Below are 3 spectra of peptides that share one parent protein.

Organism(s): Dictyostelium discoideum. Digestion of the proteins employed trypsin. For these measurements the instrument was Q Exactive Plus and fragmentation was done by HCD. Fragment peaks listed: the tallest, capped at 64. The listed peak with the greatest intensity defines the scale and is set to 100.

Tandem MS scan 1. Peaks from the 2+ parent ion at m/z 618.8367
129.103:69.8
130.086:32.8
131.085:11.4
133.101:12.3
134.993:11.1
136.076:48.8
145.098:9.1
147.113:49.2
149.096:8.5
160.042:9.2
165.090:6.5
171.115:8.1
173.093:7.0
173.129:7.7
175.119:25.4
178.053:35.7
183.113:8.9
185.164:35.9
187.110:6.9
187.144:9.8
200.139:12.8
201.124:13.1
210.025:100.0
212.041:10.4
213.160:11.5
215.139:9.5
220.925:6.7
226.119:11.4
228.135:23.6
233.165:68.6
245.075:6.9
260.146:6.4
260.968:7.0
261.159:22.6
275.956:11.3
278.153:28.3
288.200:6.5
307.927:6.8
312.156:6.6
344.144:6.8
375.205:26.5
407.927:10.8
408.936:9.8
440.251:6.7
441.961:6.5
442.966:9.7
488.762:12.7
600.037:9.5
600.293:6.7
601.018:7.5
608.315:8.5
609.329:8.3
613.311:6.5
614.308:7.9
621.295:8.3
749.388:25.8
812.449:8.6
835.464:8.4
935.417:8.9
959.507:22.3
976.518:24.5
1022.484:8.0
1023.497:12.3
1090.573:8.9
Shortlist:
1. FLNLKDEVMK: firm, 99%
Annotated peaks: 129.103 y1-H2O, 233.165 a2, 147.113 y1, 130.086 y1-NH3, 278.153 y2, 375.205 b3, 749.388 y6, 976.518 y8, 261.159 b2, 959.507 b8, 488.762 y8²⁺, 1090.573 b9, 621.295 y5, 344.144 int. DEV

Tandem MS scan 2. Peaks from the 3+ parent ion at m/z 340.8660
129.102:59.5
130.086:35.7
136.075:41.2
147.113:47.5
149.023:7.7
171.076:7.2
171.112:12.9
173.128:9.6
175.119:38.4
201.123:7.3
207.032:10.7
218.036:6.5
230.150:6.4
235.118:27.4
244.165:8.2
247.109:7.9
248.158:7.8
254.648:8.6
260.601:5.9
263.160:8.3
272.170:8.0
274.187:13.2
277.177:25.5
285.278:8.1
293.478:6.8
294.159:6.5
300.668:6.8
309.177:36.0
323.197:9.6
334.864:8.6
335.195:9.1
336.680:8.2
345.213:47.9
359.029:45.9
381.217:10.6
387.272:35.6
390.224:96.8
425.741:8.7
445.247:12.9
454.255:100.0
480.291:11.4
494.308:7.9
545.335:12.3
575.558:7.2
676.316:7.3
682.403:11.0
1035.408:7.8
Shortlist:
1. LGAPHTVPTK: firm, 99%
Annotated peaks: 454.255 y9²⁺, 390.224 y7²⁺, 129.102 y1-H2O, 345.213 y3, 147.113 y1, 130.086 y1-NH3, 235.118 int. PH, 445.247 y9-H2O²⁺, 171.112 b2, 545.335 y5, 381.217 y7-H2O²⁺, 173.128 int. TV-CO, 335.195 precursor-NH3³⁺, 425.741 y8²⁺, 334.864 precursor-H2O³⁺, 248.158 y2, 201.123 int. TV, 230.150 y2-H2O

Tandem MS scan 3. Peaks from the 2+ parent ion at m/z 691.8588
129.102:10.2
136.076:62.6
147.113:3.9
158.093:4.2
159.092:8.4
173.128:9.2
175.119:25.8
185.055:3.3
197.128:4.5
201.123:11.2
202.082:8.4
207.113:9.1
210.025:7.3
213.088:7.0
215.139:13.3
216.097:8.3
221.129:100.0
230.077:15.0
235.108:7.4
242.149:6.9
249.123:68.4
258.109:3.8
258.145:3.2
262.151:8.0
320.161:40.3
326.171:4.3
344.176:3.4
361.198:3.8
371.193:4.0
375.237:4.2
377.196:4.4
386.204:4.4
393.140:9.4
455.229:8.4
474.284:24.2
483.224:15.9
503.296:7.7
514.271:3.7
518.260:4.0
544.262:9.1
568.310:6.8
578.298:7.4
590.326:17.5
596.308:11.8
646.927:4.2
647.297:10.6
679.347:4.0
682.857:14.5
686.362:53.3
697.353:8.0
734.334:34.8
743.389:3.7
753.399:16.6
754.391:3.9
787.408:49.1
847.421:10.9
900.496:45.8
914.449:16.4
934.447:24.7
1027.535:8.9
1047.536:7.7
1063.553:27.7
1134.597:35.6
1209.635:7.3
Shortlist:
1. TFAYLTPDLWR: firm, 99%
Annotated peaks: 221.129 a2, 249.123 b2, 136.076 imm(Y), 686.362 y5, 787.408 y6, 900.496 y7, 320.161 b3, 1134.597 y9, 1063.553 y8, 175.119 y1, 474.284 y3, 483.224 b4, 682.857 precursor-H2O²⁺, 215.139 int. LT, 596.308 b5, 207.113 int. AY-CO, 455.229 a4, 159.092 imm(W), 697.353 b6, 235.108 int. AY, 578.298 b5-H2O, 213.088 int. PD, 568.310 a5, 197.128 int. LT-H2O, 326.171 int. PDL, 158.093 y1-NH3, 679.347 b6-H2O, 361.198 y2, 344.176 y2-NH3

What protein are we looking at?
Small ribosomal subunit protein uS5 (rps2, P27685).

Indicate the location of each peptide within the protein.
FLNLKDEVMK (86-95), LGAPHTVPTK (161-170), TFAYLTPDLWR (234-244).

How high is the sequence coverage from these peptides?
12% of the protein: 31 of 265 residues.